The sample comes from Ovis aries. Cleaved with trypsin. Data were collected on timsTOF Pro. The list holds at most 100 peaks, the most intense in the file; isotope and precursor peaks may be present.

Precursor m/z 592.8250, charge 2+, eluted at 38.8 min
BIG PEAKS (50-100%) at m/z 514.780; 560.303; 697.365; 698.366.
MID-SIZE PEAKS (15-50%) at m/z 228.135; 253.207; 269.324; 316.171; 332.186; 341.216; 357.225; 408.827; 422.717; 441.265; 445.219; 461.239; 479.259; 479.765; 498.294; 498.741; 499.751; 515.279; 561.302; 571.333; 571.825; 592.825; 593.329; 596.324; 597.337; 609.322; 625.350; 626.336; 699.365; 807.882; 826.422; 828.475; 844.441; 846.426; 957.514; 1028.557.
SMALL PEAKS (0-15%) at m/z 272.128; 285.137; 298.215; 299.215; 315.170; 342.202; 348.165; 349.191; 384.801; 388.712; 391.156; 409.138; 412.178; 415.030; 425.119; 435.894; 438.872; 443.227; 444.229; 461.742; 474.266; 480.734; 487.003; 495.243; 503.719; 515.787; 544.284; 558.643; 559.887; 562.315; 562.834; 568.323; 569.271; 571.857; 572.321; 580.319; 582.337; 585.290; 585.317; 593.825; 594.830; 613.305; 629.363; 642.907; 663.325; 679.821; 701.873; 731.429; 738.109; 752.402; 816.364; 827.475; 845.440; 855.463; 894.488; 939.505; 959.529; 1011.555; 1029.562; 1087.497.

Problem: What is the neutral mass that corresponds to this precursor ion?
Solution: 1183.635 Da, found by subtracting 1.00728 from the m/z and multiplying the difference by 2.

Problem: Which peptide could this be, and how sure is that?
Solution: (carb)-LALFHVEQGK [0.90]

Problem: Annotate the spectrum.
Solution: y3 (332.186); y4 (461.239); y5 (560.303); y6 (697.365); y6 2+ (349.191); y7 (844.441); y7 2+ (422.717); y8 (957.514); y8 2+ (479.259); y9 (1028.557); y9 2+ (514.780); b2 (228.135); b3 (341.216); b5 (625.350); y3-NH3 (315.170); y4-H2O (443.227); y7-H2O (826.422); y8-H2O (939.505); p 2+ (592.825); int FH (285.137); y8 2+ isotope (479.765); y9 2+ isotope (515.279); y5 isotope (561.302); p 2+ isotope (593.329); p 2+ 2nd isotope (593.825); y6 isotope (698.366); y6 2nd isotope (699.365); y7 isotope (845.440); y9 isotope (1029.562)

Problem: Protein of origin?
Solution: Asparaginase and isoaspartyl peptidase 1 (ASRGL1, A0AC11C2I1), residues 234 to 243; it is shared, with other genes numbering 2.

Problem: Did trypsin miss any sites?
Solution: None present.

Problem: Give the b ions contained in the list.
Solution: b2, b3 and b5.

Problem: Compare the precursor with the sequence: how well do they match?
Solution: With a calculated m/z of 592.8248, the error comes to +0.4 ppm.